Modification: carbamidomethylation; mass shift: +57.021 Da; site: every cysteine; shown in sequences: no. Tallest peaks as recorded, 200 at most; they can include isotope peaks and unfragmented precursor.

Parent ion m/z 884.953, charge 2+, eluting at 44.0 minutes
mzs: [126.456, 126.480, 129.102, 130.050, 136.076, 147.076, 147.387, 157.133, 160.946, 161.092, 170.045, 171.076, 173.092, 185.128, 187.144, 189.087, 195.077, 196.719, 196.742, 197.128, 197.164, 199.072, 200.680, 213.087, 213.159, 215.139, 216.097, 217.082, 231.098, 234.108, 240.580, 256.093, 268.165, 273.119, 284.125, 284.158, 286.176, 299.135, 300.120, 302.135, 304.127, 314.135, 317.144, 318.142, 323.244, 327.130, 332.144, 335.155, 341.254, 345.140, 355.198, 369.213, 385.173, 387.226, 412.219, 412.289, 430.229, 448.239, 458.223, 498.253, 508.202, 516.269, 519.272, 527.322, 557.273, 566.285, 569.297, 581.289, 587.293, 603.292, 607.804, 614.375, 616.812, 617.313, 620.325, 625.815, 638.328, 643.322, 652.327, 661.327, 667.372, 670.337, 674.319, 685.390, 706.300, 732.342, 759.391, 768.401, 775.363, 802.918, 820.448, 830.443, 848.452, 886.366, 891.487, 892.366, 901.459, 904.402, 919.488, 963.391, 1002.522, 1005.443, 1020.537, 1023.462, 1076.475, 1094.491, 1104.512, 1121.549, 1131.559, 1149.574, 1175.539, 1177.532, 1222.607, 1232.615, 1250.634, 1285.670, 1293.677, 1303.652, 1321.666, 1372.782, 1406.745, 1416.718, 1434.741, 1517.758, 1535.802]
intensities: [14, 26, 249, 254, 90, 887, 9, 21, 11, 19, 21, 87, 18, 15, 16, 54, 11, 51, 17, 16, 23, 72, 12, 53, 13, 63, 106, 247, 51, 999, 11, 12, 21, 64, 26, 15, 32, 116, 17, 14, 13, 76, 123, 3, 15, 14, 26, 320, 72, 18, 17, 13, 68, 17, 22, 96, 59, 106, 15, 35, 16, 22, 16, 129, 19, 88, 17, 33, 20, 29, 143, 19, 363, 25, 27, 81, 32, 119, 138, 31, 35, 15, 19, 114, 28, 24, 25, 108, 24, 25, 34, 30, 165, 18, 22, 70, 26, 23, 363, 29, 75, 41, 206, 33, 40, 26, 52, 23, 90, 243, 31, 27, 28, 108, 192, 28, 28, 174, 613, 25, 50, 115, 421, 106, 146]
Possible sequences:
1) KVLADGTYATETALTSQ 99%
Chemical formula: C76H125N19O29 | Share of listed intensity explained: 80% | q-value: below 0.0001 | Species: Sordaria macrospora | Stretches of unproven order: K1-L3, G6-T7
Peak identities: 147.08: y1 | 234.11: y2 | 335.16: y3 | 448.24: y4 | 519.27: y5 | 620.33: y6 | 341.25: b3 | 412.29: b4 | 527.32: b5 | 685.39: b7 | 848.45: b8 | 919.49: b9 | 1020.54: b10 | 1149.57: b11 | 1250.63: b12 | 625.82: b12^2+ | 1321.67: b13 | 661.33: b13^2+ | 1434.74: b14 | 1535.80: b15 | 768.40: b15^2+ | 130.05: y1-NH3 | 216.10: y2-H2O | 217.08: y2-NH3 | 317.14: y3-H2O | 430.23: y4-H2O | 603.29: y6-NH3 | 732.34: y7-NH3 | 323.24: b3-H2O | 667.37: b7-H2O | 830.44: b8-H2O | 1002.52: b10-H2O | 1131.56: b11-H2O | 566.29: b11-H2O^2+ | 1232.62: b12-H2O | 616.81: b12-H2O^2+ | 1303.65: b13-H2O | 652.33: b13-H2O^2+ | 1416.72: b14-H2O | 759.39: b15-H2O^2+ | 802.92: b16-H2O^2+ | 891.49: a9 | 1293.68: a13 | 1406.75: a14 | 157.13: int(LA-CO) | 161.09: int(TS-CO) | 171.08: int(TS-H2O) | 173.09: int(AT) | 185.13: int(LA) | 187.14: int(LT-CO) | 189.09: int(TS) | 197.13: int(LT-H2O) | 213.09: int(TE-H2O) | 213.16: int(VL) | 215.14: int(LT) | 231.10: int(TE) | 268.17: int(TAL-H2O) | 284.13: int(ATE-H2O) | 286.18: int(TAL) | 302.14: int(ATE) | 314.14: int(TET-H2O) | 332.14: int(TET) | 345.14: int(ADGT) | 387.23: int(TALT) | 136.08: immonium Y | 617.31: b12-H2O^2+ iso1

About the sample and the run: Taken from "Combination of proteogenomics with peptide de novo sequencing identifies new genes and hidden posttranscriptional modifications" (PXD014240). Sample: Sordaria macrospora. Conditions of this sample: strain: R19027 (wild type); genotype: wild type; genome: PRJNA391581; material: mycelium; time: 7 days; medium: BMM liquid medium; method: trypsin digestion, pH 8. Enzyme used for proteolysis: trypsin.